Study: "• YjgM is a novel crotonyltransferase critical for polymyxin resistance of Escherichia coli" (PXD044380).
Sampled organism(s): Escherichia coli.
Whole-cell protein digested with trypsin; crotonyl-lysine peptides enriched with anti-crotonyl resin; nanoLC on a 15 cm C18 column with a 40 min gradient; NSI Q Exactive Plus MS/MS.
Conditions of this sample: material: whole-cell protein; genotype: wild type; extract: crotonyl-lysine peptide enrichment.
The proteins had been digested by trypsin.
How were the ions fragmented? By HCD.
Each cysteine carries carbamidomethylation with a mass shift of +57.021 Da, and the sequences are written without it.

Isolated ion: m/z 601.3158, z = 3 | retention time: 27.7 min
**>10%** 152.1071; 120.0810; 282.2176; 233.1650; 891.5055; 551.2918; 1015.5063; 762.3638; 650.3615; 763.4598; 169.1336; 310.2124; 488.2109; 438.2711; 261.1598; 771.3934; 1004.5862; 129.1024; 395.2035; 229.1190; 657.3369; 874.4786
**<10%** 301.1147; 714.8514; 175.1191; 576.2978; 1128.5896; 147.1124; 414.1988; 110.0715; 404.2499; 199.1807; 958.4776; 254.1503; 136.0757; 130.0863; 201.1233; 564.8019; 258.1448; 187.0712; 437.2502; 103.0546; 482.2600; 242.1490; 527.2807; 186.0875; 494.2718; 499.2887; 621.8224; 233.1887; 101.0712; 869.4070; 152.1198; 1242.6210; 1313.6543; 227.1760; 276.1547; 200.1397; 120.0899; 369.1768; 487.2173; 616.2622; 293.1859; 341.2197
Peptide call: FLLDANLGK(cr)GEGDKEK
Confidence: 0.99
Modifications: crotonylation on K9
Formula: C80H128N20O27
Calculated monoisotopic mass: 1800.9258 Da
Mass error: -0.1 ppm
Share of listed intensity explained: 41%
Bonds covered: 12 of 15
Source protein: Pyruvate kinase II (pykA, P21599)
Protein positions: 94-109
Taxon: Escherichia coli
Precursor neutral mass: 1800.926 Da
Residues whose order the peaks leave open: F1-L2, G10-E11, G12-D13
Assignments:
mz,ion
147.1124,y1
276.1547,y2
404.2499,y3
576.2978,y5
762.3638,y7
958.4776,y8
1015.5063,y9
1128.5896,y10
564.8019,y10 2+
1242.6210,y11
621.8224,y11 2+
1313.6543,y12
657.3369,y12 2+
714.8514,y13 2+
771.3934,y14 2+
261.1598,b2
129.1024,y1-H2O
130.0863,y1-NH3
258.1448,y2-H2O
233.1650,a2
301.1147,internal-DAN
414.1988,internal-LDAN
120.0810,imm(F)